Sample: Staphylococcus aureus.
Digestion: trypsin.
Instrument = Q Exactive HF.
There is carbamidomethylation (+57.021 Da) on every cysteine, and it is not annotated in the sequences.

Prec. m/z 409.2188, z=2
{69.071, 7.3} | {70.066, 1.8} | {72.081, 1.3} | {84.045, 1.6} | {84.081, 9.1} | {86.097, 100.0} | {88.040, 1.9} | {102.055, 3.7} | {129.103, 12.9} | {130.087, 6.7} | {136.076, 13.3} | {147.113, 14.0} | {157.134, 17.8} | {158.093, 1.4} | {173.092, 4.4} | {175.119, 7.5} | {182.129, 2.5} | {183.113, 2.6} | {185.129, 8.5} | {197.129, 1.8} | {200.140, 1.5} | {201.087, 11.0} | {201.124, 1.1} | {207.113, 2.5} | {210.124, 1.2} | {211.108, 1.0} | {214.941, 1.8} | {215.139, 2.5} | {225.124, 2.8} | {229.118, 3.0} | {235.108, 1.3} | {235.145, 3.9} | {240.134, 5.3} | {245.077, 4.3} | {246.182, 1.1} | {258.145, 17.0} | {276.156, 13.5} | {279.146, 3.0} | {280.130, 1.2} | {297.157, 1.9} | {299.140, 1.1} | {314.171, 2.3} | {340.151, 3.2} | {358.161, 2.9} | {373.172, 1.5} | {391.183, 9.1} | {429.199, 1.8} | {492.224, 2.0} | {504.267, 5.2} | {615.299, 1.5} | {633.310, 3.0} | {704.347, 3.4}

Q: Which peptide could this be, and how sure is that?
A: IAELDEK 99%

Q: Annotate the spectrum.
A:
imm E-H2O: 84.045
imm K-NH3: 84.081
imm L/I: 86.097
imm D: 88.040
imm E: 102.055
y1-H2O: 129.103
y1-NH3: 130.087
y1: 147.113
a2: 157.134
internal AE-CO: 173.092
b2: 185.129
internal AE: 201.087
internal LD-CO: 201.124
internal LD: 229.118
internal DE: 245.077
y2-H2O: 258.145
y2: 276.156
b3: 314.171
internal ELD-H2O: 340.151
internal ELD: 358.161
y3-H2O: 373.172
y3: 391.183
internal AELD: 429.199
y4: 504.267
y5-H2O: 615.299
y5: 633.310
y6: 704.347

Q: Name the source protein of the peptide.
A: Lipoprotein (E1948_05250, A0AAE8TK88), residues 51 to 57 (other genes whose proteins hold it: 9).

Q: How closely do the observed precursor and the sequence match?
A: The calculated m/z is 409.2187, so the error is +0.2 ppm.

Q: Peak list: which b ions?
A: b2 and b3.